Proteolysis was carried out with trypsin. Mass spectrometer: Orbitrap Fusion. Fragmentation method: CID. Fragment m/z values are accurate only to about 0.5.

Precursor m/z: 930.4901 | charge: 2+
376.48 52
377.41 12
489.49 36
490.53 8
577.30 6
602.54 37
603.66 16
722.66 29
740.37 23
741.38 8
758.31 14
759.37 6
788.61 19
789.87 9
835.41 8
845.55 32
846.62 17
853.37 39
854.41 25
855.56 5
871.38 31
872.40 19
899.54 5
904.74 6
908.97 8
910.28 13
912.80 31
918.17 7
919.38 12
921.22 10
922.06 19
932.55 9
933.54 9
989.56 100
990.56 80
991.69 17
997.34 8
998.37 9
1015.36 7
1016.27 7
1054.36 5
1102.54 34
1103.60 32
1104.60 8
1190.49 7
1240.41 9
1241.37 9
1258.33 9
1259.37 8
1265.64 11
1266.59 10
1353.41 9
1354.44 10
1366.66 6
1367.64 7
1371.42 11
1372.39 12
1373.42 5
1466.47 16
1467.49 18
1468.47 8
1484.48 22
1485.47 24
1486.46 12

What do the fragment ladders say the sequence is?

From precursor m/z 930.4901 and charge 2+, the neutral mass comes to 1858.966 Da.

y series from the C-terminal end, starting value H2O + H+ (19.018):
y1 376.48: +357.46 = K(+229.16)
y2 489.49: +113.01 = L/I
y3 602.54: +113.05 = L/I
y4 788.61: +186.07 = W
y5 845.55: +56.94 = G
y6 932.55: +87.00 = S
y7 989.56: +57.01 = G
y8 1102.54: +112.98 = L/I
y9 1265.64: +163.10 = Y
y10 1366.66: +101.02 = T
MH+ minus the last y ion: 493.31 = residues not identified by this step

b series from the N-terminal end, starting value H+ (1.007):
b ion 758.31: +757.30 = residues not identified by this step
b ion 871.38: +113.07 = L/I
b ion 1015.36: +143.98 = possibly G + S

Combined: [gap 493.31]TYLGSGWLLK(+229.16). These steps give only the mass of each gap. Read L as L or I.

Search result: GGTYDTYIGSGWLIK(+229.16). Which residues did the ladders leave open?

GGTYD accounts for the 493.31 gap (calc. 493.181).
Whole peptide: calculated 1858.967 Da, measured 1858.966.

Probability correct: 0.99
Peak labels:
- 376.48: y1
- 377.41: y1 M+1
- 489.49: y2
- 490.53: y2 M+1
- 577.30: b6-18
- 602.54: y3
- 603.66: y3 M+1
- 740.37: b7-18
- 741.38: b7-18 M+1
- 758.31: b7
- 759.37: b7 M+1
- 788.61: y4
- 845.55: y5
- 846.62: y5 M+1
- 853.37: b8-18
- 854.41: b8-18 M+1
- 871.38: b8
- 872.40: b8 M+1
- 910.28: b9-18
- 932.55: y6
- 989.56: y7
- 990.56: y7 M+1
- 997.34: b10-18
- 1015.36: b10
- 1054.36: b11-18
- 1102.54: y8
- 1240.41: b12-18
- 1241.37: b12-18 M+1
- 1265.64: y9
- 1266.59: y9 M+1
- 1366.66: y10
- 1367.64: y10 M+1